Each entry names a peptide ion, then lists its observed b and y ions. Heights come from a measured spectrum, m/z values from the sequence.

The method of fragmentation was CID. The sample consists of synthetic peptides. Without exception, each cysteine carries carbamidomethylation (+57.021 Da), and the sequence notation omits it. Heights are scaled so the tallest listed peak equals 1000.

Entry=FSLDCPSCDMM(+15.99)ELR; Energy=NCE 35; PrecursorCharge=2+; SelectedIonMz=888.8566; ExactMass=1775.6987
m/z	Height	annotation
288.203	30	y2
348.192	5	b3
417.246	48	y3
463.219	109	b4
485.693	4	y7++
529.209	9	y8++
564.281	52	y4
577.736	75	y9++
623.249	146	b5
657.751	316	y10++
695.321	97	y5
715.264	62	y11++
720.302	12	b6
771.806	224	y12++
807.334	26	b7
810.348	111	y6
815.322	58	y13++
967.365	27	b8
970.379	88	y7
1057.411	61	y8
1082.392	44	b9
1154.464	1000	y9
1213.432	25	b10
1314.495	231	y10
1360.468	21	b11
1429.521	107	y11
1489.510	27	b12
1542.606	6	y12
1602.594	39	b13

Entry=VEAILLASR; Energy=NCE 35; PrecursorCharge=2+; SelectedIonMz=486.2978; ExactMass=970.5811
m/z	Height	annotation
175.119	29	y1
223.640	1	y4++
229.118	421	b2
262.151	204	y2
280.182	2	y5++
300.155	244	b3
333.188	373	y3
372.242	23	y7++
413.239	339	b4
436.764	8	y8++
446.272	528	y4
526.324	294	b5
559.356	779	y5
639.408	279	b6
672.440	258	y6
710.445	178	b7
743.477	1000	y7
797.477	31	b8
872.520	35	y8

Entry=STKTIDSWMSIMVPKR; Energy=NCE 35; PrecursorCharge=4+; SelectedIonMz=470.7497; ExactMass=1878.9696
m/z	Height	annotation
152.111	1	y2++
159.095	35	b3++
167.117	3	y4+++
175.119	42	y1
189.087	123	b2
200.637	11	y3++
210.797	20	y5+++
248.491	2	y6+++
250.171	12	y4++
266.160	9	b5++
277.502	15	y7+++
303.214	15	y2
315.691	50	y5++
317.182	19	b3
321.182	132	y8+++
323.674	50	b6++
367.190	48	b7++
372.233	121	y6++
383.209	150	y9+++
400.267	95	y3
412.219	182	y10+++
415.749	805	y7++
418.230	25	b4
450.562	30	y11+++
460.230	151	b8++
481.270	1000	y8++
488.256	52	y12+++
499.335	71	y4
525.750	105	b9++
531.314	61	b5
564.637	175	y14+++
569.266	58	b10++
569.293	58	b15+++
574.309	219	y9++
598.320	41	y15+++
617.825	165	y10++
625.808	9	b11++
630.376	52	y5
646.341	68	b6
675.339	42	y11++
691.328	5	b12++
731.881	9	y12++
733.373	61	b7
743.460	11	y6
782.405	8	y13++
789.389	2	b14++
830.492	12	y7
919.452	41	b8

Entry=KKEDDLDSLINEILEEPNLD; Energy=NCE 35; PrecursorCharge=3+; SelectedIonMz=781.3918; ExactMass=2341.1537
m/z	Height	annotation
247.129	42	y2
251.137	13	b4++
257.197	7	b2
308.650	5	b5++
361.172	24	y3
365.193	7	b6++
386.240	11	b3
422.706	43	b7++
458.225	70	y4
466.222	16	b8++
501.267	29	b4
522.764	70	b9++
579.306	140	b10++
587.267	94	y5
616.294	28	b5
636.328	62	b11++
700.849	299	b12++
716.310	176	y6
729.378	50	b6
757.391	241	b13++
813.933	184	b14++
829.394	94	y7
844.405	43	b7
878.454	237	b15++
931.437	46	b8
942.975	598	b16++
991.502	138	b17++
1044.521	55	b9
1048.523	1000	b18++
1071.520	91	y9
1105.065	148	b19++
1107.537	32	y19++
1157.605	23	b10
1185.563	79	y10
1271.648	10	b11
1298.647	57	y11
1411.731	5	y12
1498.764	7	y13
1626.859	4	b14

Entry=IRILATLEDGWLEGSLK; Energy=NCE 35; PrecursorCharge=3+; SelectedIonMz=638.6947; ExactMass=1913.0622
m/z	Height	annotation
260.197	91	y2
270.192	41	b2
284.202	22	b5++
323.692	39	y6++
334.726	29	b6++
347.229	230	y3
383.277	73	b3
391.268	116	b7++
404.250	673	y4
416.732	190	y7++
445.243	79	y8++
455.790	294	b8++
496.361	112	b4
502.756	150	y9++
513.303	288	b9++
533.293	1000	y5
541.814	237	b10++
567.277	349	y10++
567.398	349	b5
623.819	70	y11++
646.377	919	y6
668.445	309	b6
674.343	68	y12++
691.396	634	b12++
709.862	29	y13++
755.917	789	b13++
766.404	19	y14++
781.529	289	b7
784.428	435	b14++
827.944	281	b15++
832.456	315	y7
884.486	307	b16++
889.478	357	y8
900.996	5	y16++
910.572	185	b8
1004.505	321	y9
1025.599	68	b9
1082.620	112	b10
1133.547	111	y10
1246.631	6	y11
1268.700	35	b11
1567.848	1	b14

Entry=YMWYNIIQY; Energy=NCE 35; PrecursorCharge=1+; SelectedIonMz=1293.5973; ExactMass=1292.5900
m/z	Height	annotation
423.224	14	y3
481.190	62	b3
536.308	9	y4
644.254	56	b4
650.351	98	y5
758.297	104	b5
813.414	62	y6
871.381	1000	b6
984.465	940	b7
999.493	190	y7
1112.523	933	b8
1130.534	13	y8

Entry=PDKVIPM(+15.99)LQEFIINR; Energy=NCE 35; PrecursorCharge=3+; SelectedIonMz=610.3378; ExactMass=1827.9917
m/z	Height	annotation
171.095	1	b3++
175.119	10	y1
213.087	20	b2
220.629	1	b4++
258.169	3	y4++
277.171	3	b5++
289.162	51	y2
325.697	6	b6++
331.703	11	y5++
341.182	51	b3
396.224	6	y6++
399.215	60	b7++
402.246	123	y3
440.250	39	b4
455.757	111	b8++
460.253	32	y7++
515.330	128	y4
516.795	55	y8++
519.786	135	b9++
553.334	546	b5
584.308	163	b10++
638.840	1000	y10++
650.387	15	b6
657.842	131	b11++
662.398	169	y5
695.382	60	y11++
714.384	86	b12++
744.916	15	y12++
770.926	47	b13++
791.441	241	y6
797.423	36	b7
808.963	51	y13++
827.947	28	b14++
866.477	39	y14++
910.507	38	b8
919.500	82	y7
1032.584	27	y8
1038.565	17	b9
1167.608	4	b10
1179.619	2	y9
1276.672	1	y10

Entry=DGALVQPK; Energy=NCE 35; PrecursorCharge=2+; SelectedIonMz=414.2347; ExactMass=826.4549
m/z	Height	annotation
147.113	13	y1
173.056	122	b2
244.093	538	b3
244.166	538	y2
292.692	37	y5++
328.211	35	y6++
356.721	15	y7++
357.177	515	b4
372.224	285	y3
456.245	184	b5
471.293	1000	y4
584.304	564	b6
584.377	564	y5
655.414	53	y6
681.357	6	b7
712.435	1	y7

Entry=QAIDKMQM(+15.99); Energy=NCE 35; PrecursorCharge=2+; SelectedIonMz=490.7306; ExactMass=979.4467
m/z	Height	annotation
166.053	620	y1
200.103	119	b2
277.127	170	y4++
294.112	317	y2
313.187	187	b3
344.178	17	b6++
391.183	519	y6++
408.208	112	b7++
425.152	273	y3
428.214	45	b4
553.247	445	y4
556.309	20	b5
668.274	1000	y5
687.349	37	b6
781.358	403	y6
815.408	212	b7
852.395	21	y7

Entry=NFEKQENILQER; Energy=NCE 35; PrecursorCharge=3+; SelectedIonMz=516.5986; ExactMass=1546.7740
m/z	Height	annotation
175.119	61	y1
216.614	29	y3++
260.132	40	b4++
262.119	196	b2
273.156	122	y4++
304.162	117	y2
324.161	15	b5++
329.698	30	y5++
386.719	178	y6++
388.682	54	b6++
391.161	106	b3
432.220	586	y3
445.704	335	b7++
451.241	106	y7++
502.246	777	b8++
519.256	7	b4
545.304	1000	y4
558.788	183	b9++
647.315	36	b5
658.388	159	y5
687.338	54	b11++
717.373	95	y11++
772.431	57	y6
776.357	59	b6
890.400	129	b7
901.474	7	y7
1003.484	69	b8
1029.532	4	y8
1116.568	4	b9

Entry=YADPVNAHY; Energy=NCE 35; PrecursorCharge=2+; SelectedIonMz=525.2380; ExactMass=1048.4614
m/z	Height	annotation
182.081	16	y1
235.108	405	b2
302.148	3	y5++
319.140	26	y2
350.135	669	b3
390.177	46	y3
408.188	421	y7++
434.701	118	b8++
443.706	15	y8++
447.187	18	b4
504.220	83	y4
546.256	50	b5
603.289	41	y5
660.299	23	b6
700.341	1000	y6
731.336	16	b7
815.368	994	y7
868.395	20	b8
886.405	74	y8

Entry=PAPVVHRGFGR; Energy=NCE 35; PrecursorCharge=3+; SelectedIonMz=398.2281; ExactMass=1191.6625
m/z	Height	annotation
169.097	163	b2
175.119	1	y1
232.140	1	y2
266.150	2	b3
296.669	4	y5++
301.176	1	b6++
365.199	16	y6++
365.218	16	b4
379.209	8	y3
379.227	8	b7++
414.733	18	y7++
436.230	6	y4
464.267	27	y8++
464.287	27	b5
481.272	1	b9++
509.783	2	b10++
512.794	1000	y9++
548.312	67	y10++
601.346	2	b6
729.390	1	y6

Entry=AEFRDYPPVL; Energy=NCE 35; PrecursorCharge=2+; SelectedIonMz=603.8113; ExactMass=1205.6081
m/z	Height	annotation
201.087	13	b2
231.170	8	y2
310.145	2	b5++
328.223	74	y3
348.155	5	b3
425.276	614	y4
430.237	6	y7++
440.203	90	b7++
488.730	259	b8++
503.771	62	y8++
504.257	62	b4
538.264	1000	b9++
568.293	42	y9++
588.339	20	y5
619.283	19	b5
703.366	6	y6
782.347	585	b6
859.467	9	y7
879.400	94	b7
976.452	7	b8
1006.536	28	y8
1075.521	41	b9

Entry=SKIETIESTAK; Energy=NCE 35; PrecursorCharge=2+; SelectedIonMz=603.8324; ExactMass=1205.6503
m/z	Height	annotation
216.134	249	b2
218.150	10	y2
268.140	4	y5++
319.198	14	y3
329.218	178	b3
336.700	1	b6++
406.230	133	y4
439.727	6	y8++
444.737	5	b8++
458.261	102	b4
495.261	1	b9++
496.269	4	y9++
530.780	3	b10++
535.272	139	y5
559.309	45	b5
560.316	95	y10++
648.356	149	y6
672.393	66	b6
749.404	343	y7
801.435	78	b7
878.447	755	y8
888.467	17	b8
989.515	14	b9
991.531	1000	y9
1060.552	42	b10